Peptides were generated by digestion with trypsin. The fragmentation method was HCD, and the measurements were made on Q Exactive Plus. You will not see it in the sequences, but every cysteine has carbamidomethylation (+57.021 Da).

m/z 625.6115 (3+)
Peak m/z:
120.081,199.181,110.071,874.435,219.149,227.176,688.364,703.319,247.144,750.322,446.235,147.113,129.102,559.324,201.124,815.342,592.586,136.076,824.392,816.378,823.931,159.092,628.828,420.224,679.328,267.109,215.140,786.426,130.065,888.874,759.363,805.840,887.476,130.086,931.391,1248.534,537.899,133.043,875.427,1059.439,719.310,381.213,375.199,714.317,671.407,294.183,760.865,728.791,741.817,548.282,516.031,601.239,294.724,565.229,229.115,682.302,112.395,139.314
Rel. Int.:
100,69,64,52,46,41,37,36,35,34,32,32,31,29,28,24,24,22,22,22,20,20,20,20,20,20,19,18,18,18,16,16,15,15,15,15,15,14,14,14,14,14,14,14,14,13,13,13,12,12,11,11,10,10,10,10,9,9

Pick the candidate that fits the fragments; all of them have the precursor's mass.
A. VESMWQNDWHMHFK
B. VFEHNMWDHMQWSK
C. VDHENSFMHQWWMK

Choice B, VFEHNMWDHMQWSK. Series b and y, matched ions: 3 for A, 9 for B and 1 for C.

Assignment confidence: 0.90
Identified fragments:
- 110.071: Imm-H
- 120.081: Imm-F
- 129.102: y1-H2O
- 130.086: y1-NH3
- 147.113: y1
- 159.092: Imm-W
- 219.149: a2
- 247.144: b2
- 420.224: y3
- 548.282: y4
- 592.586: y13+++
- 679.328: y5
- 741.817: y11-NH3++
- 750.322: y11++
- 805.840: y12-H2O++
- 816.378: y6
- 1059.439: b8
- 1248.534: y9